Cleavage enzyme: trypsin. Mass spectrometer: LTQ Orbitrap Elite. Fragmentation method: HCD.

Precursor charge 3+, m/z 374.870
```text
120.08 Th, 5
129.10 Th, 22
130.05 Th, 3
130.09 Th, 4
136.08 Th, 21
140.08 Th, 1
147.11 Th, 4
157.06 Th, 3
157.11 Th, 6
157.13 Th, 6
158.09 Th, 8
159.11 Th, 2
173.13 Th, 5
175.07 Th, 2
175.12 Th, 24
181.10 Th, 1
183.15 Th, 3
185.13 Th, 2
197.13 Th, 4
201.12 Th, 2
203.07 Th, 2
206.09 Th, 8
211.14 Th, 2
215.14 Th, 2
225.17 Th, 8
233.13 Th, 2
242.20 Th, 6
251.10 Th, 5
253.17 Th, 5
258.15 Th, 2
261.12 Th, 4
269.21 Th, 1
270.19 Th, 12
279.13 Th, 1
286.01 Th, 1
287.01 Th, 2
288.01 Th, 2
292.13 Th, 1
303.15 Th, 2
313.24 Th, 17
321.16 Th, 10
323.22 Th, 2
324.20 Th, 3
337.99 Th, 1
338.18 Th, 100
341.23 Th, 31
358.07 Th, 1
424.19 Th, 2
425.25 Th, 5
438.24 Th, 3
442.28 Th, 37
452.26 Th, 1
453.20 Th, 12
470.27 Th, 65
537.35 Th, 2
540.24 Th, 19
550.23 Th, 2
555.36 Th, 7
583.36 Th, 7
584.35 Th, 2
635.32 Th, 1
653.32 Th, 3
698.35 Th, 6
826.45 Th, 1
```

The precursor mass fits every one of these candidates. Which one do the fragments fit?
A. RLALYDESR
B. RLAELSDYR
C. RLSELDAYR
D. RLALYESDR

Final answer: B, RLAELSDYR. Ion matches (b and y): 3 for A, 8 for B, 3 for C and 3 for D.

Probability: 99%
Interpreted peaks: 136.08: immonium Y | 157.11: y1-H2O | 157.13: internal LA-CO | 158.09: y1-NH3 | 173.13: internal LS-CO | 175.07: internal SD-CO | 175.12: y1 | 185.13: internal LA | 201.12: internal LS | 203.07: internal SD | 242.20: a2 | 253.17: b2-NH3 | 270.19: b2 | 313.24: a3 | 321.16: y2-NH3 | 323.22: b3-H2O | 324.20: b3-NH3 | 338.18: y2 | 341.23: b3 | 442.28: a4 | 452.26: b4-H2O | 470.27: b4 | 540.24: y4 | 555.36: a5 | 583.36: b5 | 635.32: y5-H2O | 653.32: y5